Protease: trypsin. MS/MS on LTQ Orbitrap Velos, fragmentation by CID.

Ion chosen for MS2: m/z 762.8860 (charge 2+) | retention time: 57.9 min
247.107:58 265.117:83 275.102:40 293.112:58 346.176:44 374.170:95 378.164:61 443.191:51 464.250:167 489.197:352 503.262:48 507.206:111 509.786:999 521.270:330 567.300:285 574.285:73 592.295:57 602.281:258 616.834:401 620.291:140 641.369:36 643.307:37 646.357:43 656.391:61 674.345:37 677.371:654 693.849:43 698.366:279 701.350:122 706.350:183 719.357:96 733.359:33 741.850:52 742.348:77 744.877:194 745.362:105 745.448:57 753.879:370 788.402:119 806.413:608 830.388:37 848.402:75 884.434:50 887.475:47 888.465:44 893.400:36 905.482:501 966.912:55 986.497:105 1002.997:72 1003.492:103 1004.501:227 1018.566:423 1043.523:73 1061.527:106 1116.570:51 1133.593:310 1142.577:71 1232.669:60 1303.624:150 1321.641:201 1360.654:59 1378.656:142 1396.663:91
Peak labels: {"464.25": "y4", "521.27": "y5", "677.37": "y6", "806.41": "y7", "905.48": "y8", "1018.57": "y9", "509.79": "y9++", "1133.59": "y10", "567.30": "y10++", "1232.67": "y11", "616.83": "y11++", "698.37": "y12++", "293.11": "b2", "507.21": "b4", "620.29": "b5", "719.36": "b6", "848.40": "b7", "1004.50": "b8", "1061.53": "b9", "1321.64": "b11", "1378.66": "b12", "788.40": "y7-H2O", "887.48": "y8-H2O", "1116.57": "y10-NH3", "275.10": "b2-H2O", "374.17": "b3-H2O", "489.20": "b4-H2O", "602.28": "b5-H2O", "701.35": "b6-H2O", "830.39": "b7-H2O", "986.50": "b8-H2O", "1303.62": "b11-H2O", "1360.65": "b12-H2O", "265.12": "a2", "592.30": "a5", "753.88": "precursor-H2O++", "378.16": "YVD internal"}
Likeliest peptide: EYVDLVERGPYGK (99%)
PTMs: none | Molecular formula: C69H105N17O22 | Monoisotopic mass: 1523.7620 Da | Mass error: -3.0 ppm | Explained intensity: 82% | Bonds covered: 11 of 12 | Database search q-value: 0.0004 | Order not fixed by the main ion series: P10-Y11